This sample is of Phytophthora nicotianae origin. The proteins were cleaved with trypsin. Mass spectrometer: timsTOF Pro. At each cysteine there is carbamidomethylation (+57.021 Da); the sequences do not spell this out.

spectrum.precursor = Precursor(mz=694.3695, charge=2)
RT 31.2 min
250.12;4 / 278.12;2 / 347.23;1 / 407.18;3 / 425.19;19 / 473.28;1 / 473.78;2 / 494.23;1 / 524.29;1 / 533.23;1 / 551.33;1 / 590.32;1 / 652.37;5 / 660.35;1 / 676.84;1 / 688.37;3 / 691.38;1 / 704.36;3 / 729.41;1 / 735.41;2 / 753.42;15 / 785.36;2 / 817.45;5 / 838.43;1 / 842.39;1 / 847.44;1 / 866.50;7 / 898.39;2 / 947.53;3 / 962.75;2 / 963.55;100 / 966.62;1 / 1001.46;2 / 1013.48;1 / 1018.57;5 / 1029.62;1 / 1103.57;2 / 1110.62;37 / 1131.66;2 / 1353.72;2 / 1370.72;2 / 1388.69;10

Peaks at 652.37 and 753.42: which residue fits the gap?
Subtraction gives 101.05, which matches the residue mass of threonine (T) (101.05).

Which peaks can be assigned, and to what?
250.12 is a2, 278.12 is b2, 407.18 is b3-H2O, 425.19 is b3, 473.28 is y9-H2O^2, 473.78 is y9-NH3^2, 551.33 is y5, 652.37 is y6, 735.41 is y7-H2O, 753.42 is y7, 866.50 is y8, 963.55 is y9, 1110.62 is y10

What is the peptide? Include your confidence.
  NYFPITTGAYIK | confident, 99%

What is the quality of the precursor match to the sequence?
+4.4 ppm, based on a calculated m/z of 694.3665.

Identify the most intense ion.
Ion: y9. m/z: 963.55. Corresponds to the last 9 residues (PITTGAYIK), charge 1+.

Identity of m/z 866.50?
The peak at m/z 866.50 comes from y8, that is, the last 8 residues (ITTGAYIK), charge 1+.